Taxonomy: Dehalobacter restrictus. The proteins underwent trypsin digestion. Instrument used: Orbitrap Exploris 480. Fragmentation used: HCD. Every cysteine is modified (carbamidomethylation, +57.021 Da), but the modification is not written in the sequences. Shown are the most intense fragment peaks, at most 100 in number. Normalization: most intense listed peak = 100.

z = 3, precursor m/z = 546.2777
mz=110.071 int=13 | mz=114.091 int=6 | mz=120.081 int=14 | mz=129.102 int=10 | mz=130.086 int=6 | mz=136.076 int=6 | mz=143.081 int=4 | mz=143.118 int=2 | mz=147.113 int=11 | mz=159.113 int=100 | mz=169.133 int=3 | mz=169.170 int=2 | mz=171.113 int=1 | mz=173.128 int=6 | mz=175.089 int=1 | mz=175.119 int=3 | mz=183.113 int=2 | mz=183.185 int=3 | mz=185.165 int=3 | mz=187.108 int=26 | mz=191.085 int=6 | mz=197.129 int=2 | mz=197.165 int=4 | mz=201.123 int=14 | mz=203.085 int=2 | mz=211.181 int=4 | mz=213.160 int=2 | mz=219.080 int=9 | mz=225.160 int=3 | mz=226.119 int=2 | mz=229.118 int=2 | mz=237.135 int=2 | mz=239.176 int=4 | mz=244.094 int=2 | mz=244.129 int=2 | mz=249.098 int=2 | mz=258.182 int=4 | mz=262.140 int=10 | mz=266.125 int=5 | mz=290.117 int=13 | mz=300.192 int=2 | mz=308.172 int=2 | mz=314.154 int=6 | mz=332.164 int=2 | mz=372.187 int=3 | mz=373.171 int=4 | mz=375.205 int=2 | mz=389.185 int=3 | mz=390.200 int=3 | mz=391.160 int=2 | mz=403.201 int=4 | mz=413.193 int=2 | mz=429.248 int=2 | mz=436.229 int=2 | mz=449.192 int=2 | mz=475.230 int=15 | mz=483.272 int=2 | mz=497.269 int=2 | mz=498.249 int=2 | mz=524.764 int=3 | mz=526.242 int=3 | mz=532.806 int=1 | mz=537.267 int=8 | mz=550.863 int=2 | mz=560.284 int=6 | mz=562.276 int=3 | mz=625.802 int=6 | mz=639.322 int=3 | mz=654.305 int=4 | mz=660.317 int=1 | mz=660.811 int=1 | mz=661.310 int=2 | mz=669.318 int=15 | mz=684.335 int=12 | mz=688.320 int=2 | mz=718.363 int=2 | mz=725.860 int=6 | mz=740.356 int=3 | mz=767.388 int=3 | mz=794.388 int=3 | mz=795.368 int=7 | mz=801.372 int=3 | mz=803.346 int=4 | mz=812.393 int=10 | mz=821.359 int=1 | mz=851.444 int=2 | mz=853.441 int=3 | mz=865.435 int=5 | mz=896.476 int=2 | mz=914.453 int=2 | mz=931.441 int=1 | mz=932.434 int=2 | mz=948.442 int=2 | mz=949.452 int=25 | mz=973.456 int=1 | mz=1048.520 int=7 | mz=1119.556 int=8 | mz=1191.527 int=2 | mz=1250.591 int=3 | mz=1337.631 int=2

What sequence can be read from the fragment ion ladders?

Taking the precursor at m/z 546.2777 with its charge of 3+, we get a neutral mass of 1635.811 Da.

y series (read from the C-terminus; start 19.018, water plus a proton):
y1 147.113: +128.095 = K
y2 262.140: +115.027 = D
y3 390.200: +128.060 = Q
y4 537.267: +147.067 = F
y5 684.335: +147.068 = F
y6 812.393: +128.058 = Q
y7 949.452: +137.059 = H
y8 1048.520: +99.068 = V
y9 1119.556: +71.036 = A
y10 1250.591: +131.035 = M
y11 1337.631: +87.040 = S
Intact peptide (MH+) less the final y ion: 299.19 = a gap of unknown composition

Starting from a proton (1.007), the b series reads from the N-terminus:
b2 187.108: +186.101 = tentatively S + V, order unknown
b3 300.192: +113.084 = L/I

The steps fix [gap 186.101]LSMAVHQFFQDK, where a mass stands for residues that they leave open. Leu and Ile weigh the same, so both are written L.

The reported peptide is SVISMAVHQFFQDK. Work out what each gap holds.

The gap of 186.101 is SV, calculated 186.100.
The whole peptide comes to 1635.808 Da, against 1635.811 measured.

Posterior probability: 99%
Peak labels: y1 = 147.11 | y2 = 262.14 | y3 = 390.20 | y4 = 537.27 | y5 = 684.34 | y6 = 812.39 | y7 = 949.45 | y7(2+) = 475.23 | y8 = 1048.52 | y8(2+) = 524.76 | y9 = 1119.56 | y9(2+) = 560.28 | y10 = 1250.59 | y10(2+) = 625.80 | y11 = 1337.63 | y11(2+) = 669.32 | y12(2+) = 725.86 | b2 = 187.11 | b3 = 300.19 | y1-H2O = 129.10 | y1-NH3 = 130.09 | y2-H2O = 244.13 | y3-H2O = 372.19 | y3-NH3 = 373.17 | y6-H2O = 794.39 | y6-NH3 = 795.37 | y7-H2O = 931.44 | y7-NH3 = 932.43 | y11-H2O(2+) = 660.32 | y11-NH3(2+) = 660.81 | a2 = 159.11 | internal AV-CO = 143.12 | internal AV = 171.11 | internal IS-CO = 173.13 | internal MA-CO = 175.09 | internal IS-H2O = 183.11 | internal VI-CO = 185.17 | internal SM-CO = 191.09 | internal IS = 201.12 | internal MA = 203.09 | internal VI = 213.16 | internal SM = 219.08 | internal VH = 237.14 | internal QD = 244.09 | internal HQ = 266.13 | internal SMA = 290.12 | internal AVH = 308.17 | internal ISM-H2O = 314.15 | internal ISM = 332.16 | internal SMAV = 389.19 | internal FQD = 391.16 | internal ISMA = 403.20 | internal HQF = 413.19 | internal AVHQ = 436.23 | imm. H = 110.07 | imm. F = 120.08 | y11-NH3(2+) iso1 = 661.31